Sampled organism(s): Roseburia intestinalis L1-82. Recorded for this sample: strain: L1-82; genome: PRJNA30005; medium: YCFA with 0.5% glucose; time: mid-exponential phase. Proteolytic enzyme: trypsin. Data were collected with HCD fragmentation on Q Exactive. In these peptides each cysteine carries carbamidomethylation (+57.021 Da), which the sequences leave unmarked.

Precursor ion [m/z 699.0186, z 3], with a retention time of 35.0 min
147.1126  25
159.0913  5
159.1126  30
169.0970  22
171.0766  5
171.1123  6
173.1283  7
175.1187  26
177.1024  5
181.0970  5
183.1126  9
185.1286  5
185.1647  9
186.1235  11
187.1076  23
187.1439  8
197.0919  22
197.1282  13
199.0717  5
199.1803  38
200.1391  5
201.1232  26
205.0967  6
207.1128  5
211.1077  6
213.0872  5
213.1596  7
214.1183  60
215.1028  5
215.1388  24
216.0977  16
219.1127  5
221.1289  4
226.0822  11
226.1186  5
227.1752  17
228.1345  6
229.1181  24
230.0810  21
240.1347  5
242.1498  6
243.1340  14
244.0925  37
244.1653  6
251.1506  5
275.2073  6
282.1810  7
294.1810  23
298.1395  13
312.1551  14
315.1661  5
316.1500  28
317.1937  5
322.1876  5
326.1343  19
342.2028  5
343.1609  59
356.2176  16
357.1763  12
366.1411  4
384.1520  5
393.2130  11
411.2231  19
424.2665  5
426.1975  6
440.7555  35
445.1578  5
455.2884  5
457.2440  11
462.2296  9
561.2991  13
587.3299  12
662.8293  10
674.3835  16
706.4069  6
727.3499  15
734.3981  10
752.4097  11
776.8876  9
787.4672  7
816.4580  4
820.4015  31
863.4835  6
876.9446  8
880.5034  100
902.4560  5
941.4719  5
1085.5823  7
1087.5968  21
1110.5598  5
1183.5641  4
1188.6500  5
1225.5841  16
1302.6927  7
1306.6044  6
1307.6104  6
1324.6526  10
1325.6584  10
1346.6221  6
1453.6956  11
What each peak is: y1+ at 147.1126, y2+ at 294.1810, y3+ at 457.2440, y7+ at 880.5034, y7++ at 440.7555, y9+ at 1110.5598, y10+ at 1225.5841, y11+ at 1324.6526, y11++ at 662.8293, y12+ at 1453.6956, y12++ at 727.3499, y13++ at 776.8876, y14++ at 820.4015, y15++ at 876.9446, y16++ at 941.4719, b2+ at 214.1183, b3+ at 343.1609, y7-NH3+ at 863.4835, b2-NH3+ at 197.0919, b3-NH3+ at 326.1343, a2+ at 186.1235, a3+ at 315.1661, int SVE-H2O at 298.1395, int SVE at 316.1500, int NEI at 357.1763, int PRAV at 424.2665, int VDDD at 445.1578, int PRAVY at 587.3299, int PRAVYF at 734.3981, y11+ 13C at 1325.6584
Proposed peptides:
#1 VNEISVEVDDDPRAVYFK | 99%
Mods: none; Monoisotopic mass: 2094.0269 Da; Share of listed intensity explained: 45%; Bond coverage: 12 of 17; Species: Roseburia intestinalis; Order not shown by the fragments: V1-N2, P12-V15
Probable second peptide in the scan: LIEVIAGVNTPDETVSAIKK, charge 3, m/z 699.73; its peaks: b2+ at 227.1752, y2+ at 275.2073, b3+ at 356.2176, b4+ at 455.2884, y10+ at 1087.5968, y11+ at 1188.6500, y12+ at 1302.6927